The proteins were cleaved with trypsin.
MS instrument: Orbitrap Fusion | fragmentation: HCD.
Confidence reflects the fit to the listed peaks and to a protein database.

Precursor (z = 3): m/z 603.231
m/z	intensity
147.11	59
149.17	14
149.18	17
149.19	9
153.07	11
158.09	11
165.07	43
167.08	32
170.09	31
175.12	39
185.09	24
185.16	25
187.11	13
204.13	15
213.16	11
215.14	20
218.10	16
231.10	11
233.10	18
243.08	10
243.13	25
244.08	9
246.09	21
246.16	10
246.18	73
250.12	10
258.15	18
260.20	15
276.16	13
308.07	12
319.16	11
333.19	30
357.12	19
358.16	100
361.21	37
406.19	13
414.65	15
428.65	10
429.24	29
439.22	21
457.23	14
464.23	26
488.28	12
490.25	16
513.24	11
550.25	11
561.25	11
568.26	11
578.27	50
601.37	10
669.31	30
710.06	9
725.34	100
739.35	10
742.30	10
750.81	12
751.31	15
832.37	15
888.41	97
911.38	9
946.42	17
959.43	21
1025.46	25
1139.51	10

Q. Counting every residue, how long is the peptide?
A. The peptide has 14 residues.

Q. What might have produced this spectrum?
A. M(ox)C(cam)SNC(cam)NHYFNMSAR
Confidence in the match: 99%

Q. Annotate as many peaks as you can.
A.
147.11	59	unassigned
149.17	14	unassigned
149.18	17	unassigned
149.19	9	unassigned
153.07	11	unassigned
158.09	11	y1-NH3
165.07	43	unassigned
167.08	32	unassigned
170.09	31	unassigned
175.12	39	y1
185.09	24	unassigned
185.16	25	unassigned
187.11	13	unassigned
204.13	15	unassigned
213.16	11	unassigned
215.14	20	unassigned
218.10	16	unassigned
231.10	11	unassigned
233.10	18	unassigned
243.08	10	unassigned
243.13	25	unassigned
244.08	9	b2-CH4SO
246.09	21	unassigned
246.16	10	y2
246.18	73	unassigned
250.12	10	unassigned
258.15	18	unassigned
260.20	15	unassigned
276.16	13	unassigned
308.07	12	b2
319.16	11	unassigned
333.19	30	y3
357.12	19	unassigned
358.16	100	unassigned
361.21	37	unassigned
406.19	13	unassigned
414.65	15	unassigned
428.65	10	unassigned
429.24	29	unassigned
439.22	21	unassigned
457.23	14	unassigned
464.23	26	y4
488.28	12	unassigned
490.25	16	unassigned
513.24	11	y8(2+)
550.25	11	unassigned
561.25	11	y5-NH3
568.26	11	unassigned
578.27	50	y5
601.37	10	unassigned
669.31	30	unassigned
710.06	9	unassigned
725.34	100	y6
739.35	10	unassigned
742.30	10	y12-NH3(2+)
750.81	12	y12(2+)
751.31	15	y12(2+) M+1
832.37	15	unassigned
888.41	97	y7
911.38	9	unassigned
946.42	17	unassigned
959.43	21	unassigned
1025.46	25	y8
1139.51	10	y9
Likely also present: EMNYTEYEK, 2+, precursor 603.75. Ions: y1 at 147.11, y2 at 276.16, y3 at 439.22, y4 at 568.26, y5 at 669.31, y6 at 832.37, y7 at 946.42